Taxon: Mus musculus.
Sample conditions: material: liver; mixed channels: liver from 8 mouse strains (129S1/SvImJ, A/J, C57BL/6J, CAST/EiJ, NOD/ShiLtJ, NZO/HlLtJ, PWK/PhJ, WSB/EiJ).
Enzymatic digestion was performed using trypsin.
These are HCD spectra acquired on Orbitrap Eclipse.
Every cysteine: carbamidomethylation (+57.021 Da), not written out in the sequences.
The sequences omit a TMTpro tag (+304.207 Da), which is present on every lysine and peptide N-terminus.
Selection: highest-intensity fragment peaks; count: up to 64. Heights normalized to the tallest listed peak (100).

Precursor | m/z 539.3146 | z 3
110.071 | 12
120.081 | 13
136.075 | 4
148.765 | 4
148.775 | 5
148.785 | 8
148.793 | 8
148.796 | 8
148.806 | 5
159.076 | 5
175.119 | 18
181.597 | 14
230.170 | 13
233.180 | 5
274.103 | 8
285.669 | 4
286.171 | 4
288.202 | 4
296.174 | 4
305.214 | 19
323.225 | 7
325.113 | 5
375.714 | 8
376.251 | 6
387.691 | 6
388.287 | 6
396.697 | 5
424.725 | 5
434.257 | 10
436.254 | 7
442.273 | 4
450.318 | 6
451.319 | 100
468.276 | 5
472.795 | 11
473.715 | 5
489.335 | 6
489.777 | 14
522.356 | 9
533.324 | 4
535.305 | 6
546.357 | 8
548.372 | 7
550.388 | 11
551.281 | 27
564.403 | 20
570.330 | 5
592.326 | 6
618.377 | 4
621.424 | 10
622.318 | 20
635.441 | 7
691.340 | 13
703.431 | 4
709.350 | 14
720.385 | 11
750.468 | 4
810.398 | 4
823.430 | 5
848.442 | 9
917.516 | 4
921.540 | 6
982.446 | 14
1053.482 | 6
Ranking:
1) ETGQQFAVK: 99%
Elemental formula: C60[13C]14H120N14[15N]4O21; Theoretical neutral mass: 1614.9227 Da; Matched intensity: 32%; Backbone bonds with an ion: 8 of 8; From protein: Peripheral plasma membrane protein CASK (Cask, O70589); Organism: Mus musculus; Order not shown by the fragments: none
Fragment matches: y1 (451.319), whole tag (305.214), F immonium (120.081), b4 (720.385), y2 (550.388), y3 (621.424), b1 (434.257), b5 (848.442), b3 (592.326), b2 (535.305)